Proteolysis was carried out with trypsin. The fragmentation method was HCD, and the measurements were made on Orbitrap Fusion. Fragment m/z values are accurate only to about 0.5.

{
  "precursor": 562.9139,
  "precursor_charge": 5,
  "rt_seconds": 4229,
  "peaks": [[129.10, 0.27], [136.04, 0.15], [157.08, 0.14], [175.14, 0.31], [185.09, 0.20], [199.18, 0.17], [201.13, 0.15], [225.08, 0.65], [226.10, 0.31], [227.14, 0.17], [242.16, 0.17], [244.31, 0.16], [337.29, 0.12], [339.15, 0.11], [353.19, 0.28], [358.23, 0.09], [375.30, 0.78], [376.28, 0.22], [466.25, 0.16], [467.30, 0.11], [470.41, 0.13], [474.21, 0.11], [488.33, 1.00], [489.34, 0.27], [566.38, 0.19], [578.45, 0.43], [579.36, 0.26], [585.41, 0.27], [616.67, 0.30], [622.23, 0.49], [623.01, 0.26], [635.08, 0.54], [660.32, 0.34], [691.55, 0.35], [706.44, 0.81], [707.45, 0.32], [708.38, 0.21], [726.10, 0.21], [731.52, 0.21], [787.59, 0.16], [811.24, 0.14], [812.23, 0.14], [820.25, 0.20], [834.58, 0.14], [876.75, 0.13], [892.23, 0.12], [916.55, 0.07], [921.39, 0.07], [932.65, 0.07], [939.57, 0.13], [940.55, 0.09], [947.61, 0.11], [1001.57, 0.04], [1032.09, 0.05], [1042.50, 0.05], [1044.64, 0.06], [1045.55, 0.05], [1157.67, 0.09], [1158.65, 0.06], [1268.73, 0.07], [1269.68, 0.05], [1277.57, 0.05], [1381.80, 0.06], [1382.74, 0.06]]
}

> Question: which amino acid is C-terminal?
Arginine, written R.

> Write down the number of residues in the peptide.
Number of residues: 24.

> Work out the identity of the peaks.
136.04 (imm. Y), 157.08 (y1-H2O), 175.14 (y1), 225.08 (b2), 353.19 (b3), 358.23 (y3-NH3), 375.30 (y3), 376.28 (y3 13C), 466.25 (b4), 470.41 (y4-H2O), 474.21 (y8++), 488.33 (y4), 489.34 (y4 13C), 578.45 (b10++), 622.23 (b16+++), 635.08 (b11++), 691.55 (b12++), 706.44 (y6), 707.45 (y6 13C), 731.52 (b19+++), 820.25 (b14++ or y21+++), 834.58 (y7), 932.65 (b16++), 947.61 (y8), 1042.50 (b9), 1268.73 (b11), 1269.68 (b11 13C), 1381.80 (b12), 1382.74 (b12 13C)

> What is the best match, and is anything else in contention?
SHQLAAYRDLLIKEPQLQSMLSLR - 0.99